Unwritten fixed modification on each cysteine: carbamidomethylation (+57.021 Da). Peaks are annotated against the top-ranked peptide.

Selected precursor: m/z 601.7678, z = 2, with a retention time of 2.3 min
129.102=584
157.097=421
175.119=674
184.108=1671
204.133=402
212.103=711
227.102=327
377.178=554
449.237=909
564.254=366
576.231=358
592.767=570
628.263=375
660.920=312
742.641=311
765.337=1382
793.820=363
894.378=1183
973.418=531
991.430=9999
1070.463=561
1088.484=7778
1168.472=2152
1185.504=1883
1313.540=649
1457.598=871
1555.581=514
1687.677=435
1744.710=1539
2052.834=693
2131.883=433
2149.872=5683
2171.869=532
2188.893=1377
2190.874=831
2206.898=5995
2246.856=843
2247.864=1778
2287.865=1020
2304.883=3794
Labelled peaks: y2 (204.13), y5 (449.24), y8 (765.34), y9 (894.38), y10 (991.43), y11 (1088.48), b2 (212.10), y1-H2O (129.10), y10-H2O (973.42), a2 (184.11), precursor-H2O++ (592.77), int(PE) (227.10)
Candidate peptides:
* NPPENSDSGTGK	confident
Modified residues: none | Chemical formula: C47H75N15O22 | Share of listed intensity explained: 42% | Bond coverage: 6 of 11 | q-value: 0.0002 | Order not fixed by the main ion series: N5-D7, S8-T10, G11-K12

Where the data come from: The sample: material: cells. Protease: trypsin. Instrument for these spectra: Orbitrap Fusion Lumos.